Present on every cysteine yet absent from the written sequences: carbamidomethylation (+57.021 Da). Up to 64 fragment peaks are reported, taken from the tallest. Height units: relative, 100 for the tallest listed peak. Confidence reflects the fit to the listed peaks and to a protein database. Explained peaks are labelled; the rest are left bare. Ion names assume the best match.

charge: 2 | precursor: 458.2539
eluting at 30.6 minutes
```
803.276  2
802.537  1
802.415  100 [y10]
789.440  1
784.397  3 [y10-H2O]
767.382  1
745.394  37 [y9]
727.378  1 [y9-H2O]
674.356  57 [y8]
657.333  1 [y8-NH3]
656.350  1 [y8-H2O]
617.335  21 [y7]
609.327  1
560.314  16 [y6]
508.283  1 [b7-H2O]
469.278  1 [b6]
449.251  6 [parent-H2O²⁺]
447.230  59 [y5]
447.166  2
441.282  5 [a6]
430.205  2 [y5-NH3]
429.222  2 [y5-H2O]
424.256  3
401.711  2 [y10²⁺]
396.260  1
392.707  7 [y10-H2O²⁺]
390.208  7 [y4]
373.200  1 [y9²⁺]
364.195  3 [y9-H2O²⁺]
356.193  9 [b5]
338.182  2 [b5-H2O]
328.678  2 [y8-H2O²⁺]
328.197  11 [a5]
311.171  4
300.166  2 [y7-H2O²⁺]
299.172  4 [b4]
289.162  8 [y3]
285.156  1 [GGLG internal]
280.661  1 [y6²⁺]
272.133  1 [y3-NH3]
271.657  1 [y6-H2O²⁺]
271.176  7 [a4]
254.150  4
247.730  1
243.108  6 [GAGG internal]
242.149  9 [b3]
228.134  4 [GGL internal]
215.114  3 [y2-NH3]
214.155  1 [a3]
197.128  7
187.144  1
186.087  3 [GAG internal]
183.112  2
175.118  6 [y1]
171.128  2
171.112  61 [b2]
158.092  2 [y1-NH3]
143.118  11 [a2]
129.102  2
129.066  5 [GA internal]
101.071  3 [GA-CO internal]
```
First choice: IGAGGLGTGGR - very strong, 99%
Modified residues: none; Molecular formula: C37H66N14O13; Monoisotopic mass: 914.4934 Da; Intensity explained: 93%; Bond coverage: 9 of 10; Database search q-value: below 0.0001; Measured neutral mass: 914.493 Da; Order not fixed by the main ion series: none

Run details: The sample originates from Marchantia polymorpha. Recorded for this sample: run type: fraction series; material: thallus with rhizoids; pooled conditions: Tak-1, Tak-2, Mpfer-1, Mpmri-1; extract: strong cation exchange fractionation; fraction: SCX fraction 8. Digestion: trypsin. How were the spectra acquired? On Q Exactive Plus, using HCD.